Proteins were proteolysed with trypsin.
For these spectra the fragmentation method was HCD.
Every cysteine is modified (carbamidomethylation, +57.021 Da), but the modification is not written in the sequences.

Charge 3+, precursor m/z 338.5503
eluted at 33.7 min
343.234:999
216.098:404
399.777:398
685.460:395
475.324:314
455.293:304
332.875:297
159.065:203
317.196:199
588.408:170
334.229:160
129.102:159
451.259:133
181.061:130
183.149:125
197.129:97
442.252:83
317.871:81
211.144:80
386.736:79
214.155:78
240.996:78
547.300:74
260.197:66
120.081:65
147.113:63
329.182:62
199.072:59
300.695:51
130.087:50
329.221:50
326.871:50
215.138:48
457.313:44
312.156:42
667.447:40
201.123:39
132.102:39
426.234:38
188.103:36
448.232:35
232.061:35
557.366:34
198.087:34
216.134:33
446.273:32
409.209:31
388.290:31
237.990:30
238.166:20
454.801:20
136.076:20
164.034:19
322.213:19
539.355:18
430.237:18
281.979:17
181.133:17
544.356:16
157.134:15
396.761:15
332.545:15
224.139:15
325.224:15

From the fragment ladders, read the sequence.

Precursor m/z 338.5503 at 3+ works out to 1012.629 Da neutral mass.

y ions, from the C-terminus, starting at water plus a proton (19.018):
y1 147.113: +128.095 = K
y2 260.197: +113.084 = L/I
y3 388.290: +128.093 = K
y4 475.324: +87.034 = S
y5 588.408: +113.084 = L/I
y6 685.460: +97.052 = P
From the last y ion to the intact peptide (MH+): 328.18 = residues left unassigned

b series, N-terminal residue first, counted from a proton (1.007):
b2 216.098: +215.091 = maybe N + T, or Q + S; order not shown
b3 329.182: +113.084 = L/I
b4 426.234: +97.052 = P

Reading, N- to C-terminus: [215.091 Da]LPLSKLK (unresolved stretches are given as masses). Leu and Ile weigh the same, so both are written L.

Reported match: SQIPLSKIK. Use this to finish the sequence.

215.091: SQ, 215.091 by calculation
Calculated mass 1012.628 Da; observed 1012.629 Da.

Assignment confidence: near certain
Peak assignments: 129.102 [y1-H2O], 130.087 [y1-NH3], 147.113 [y1], 183.149 [int IP-CO], 188.103 [a2], 198.087 [b2-H2O], 199.072 [b2-NH3], 201.123 [int LS], 211.144 [int IP], 216.098 [b2], 216.134 [int SK], 238.166 [y4 2+], 260.197 [y2], 312.156 [b3-NH3], 329.182 [b3], 329.221 [int LSK], 332.545 [precursor-H2O 3+], 332.875 [precursor-NH3 3+], 334.229 [y6-H2O 2+], 343.234 [y6 2+], 388.290 [y3], 399.777 [y7 2+], 409.209 [b4-NH3], 426.234 [b4], 454.801 [y8-H2O 2+], 455.293 [y8-NH3 2+], 457.313 [y4-H2O], 475.324 [y4], 539.355 [int PLSKI], 588.408 [y5], 667.447 [y6-H2O], 685.460 [y6]